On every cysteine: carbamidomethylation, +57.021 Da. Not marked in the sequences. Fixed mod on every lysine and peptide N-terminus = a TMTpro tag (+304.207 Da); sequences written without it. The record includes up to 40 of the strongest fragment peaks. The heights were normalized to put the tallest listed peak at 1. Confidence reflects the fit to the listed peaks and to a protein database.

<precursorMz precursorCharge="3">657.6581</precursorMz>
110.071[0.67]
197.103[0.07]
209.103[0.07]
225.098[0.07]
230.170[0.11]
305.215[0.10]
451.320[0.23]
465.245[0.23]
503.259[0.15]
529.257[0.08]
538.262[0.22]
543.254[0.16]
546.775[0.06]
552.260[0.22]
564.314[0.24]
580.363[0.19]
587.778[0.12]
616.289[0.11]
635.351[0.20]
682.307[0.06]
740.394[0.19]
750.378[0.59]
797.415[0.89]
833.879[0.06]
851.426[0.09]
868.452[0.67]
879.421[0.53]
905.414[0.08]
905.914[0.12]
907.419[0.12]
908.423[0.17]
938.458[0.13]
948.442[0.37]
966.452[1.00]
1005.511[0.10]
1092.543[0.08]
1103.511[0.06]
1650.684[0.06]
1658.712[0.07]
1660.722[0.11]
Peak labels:
mz,ion
451.320,y1 +K
580.363,y2 +E
740.394,y3 +C
797.415,y4 +G
868.452,y5 +A
1005.511,y6 +H
503.259,y6^2+
1092.543,y7 +S
546.775,y7^2+
465.245,b1 +C
564.314,b2 +V
635.351,b3 +A
750.378,b4 +D
879.421,b5 +E
966.452,b6 +S
1103.511,b7 +H
552.260,b7^2+
587.778,b8^2+ +A
616.289,b9^2+ +G
851.426,y5-NH3
538.262,y7-NH3^2+
948.442,b6-H2O
543.254,b7-H2O^2+
938.458,a6
197.103,internal SH-CO
209.103,internal HA
225.098,internal SH
110.071,imm H
305.215,intact tag
Possible identities:
1. CVADESHAGCEK, 0.99
PTMs: only the fixed ones
Molecular formula: C68[13C]14H133N19[15N]4O28S2
Mass error: +2.1 ppm
Share of listed intensity explained: 88%
Bonds covered: 11 of 11
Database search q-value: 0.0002
Species: Bos taurus
Order taken from the database: none

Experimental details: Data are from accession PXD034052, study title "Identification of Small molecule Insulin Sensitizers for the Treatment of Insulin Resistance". Taxon: Mus musculus. Sample conditions: multiplex: pooled TMTpro-16plex channels of mixed experimental conditions. The sample was digested using trypsin. Instrument: Orbitrap Eclipse, HCD.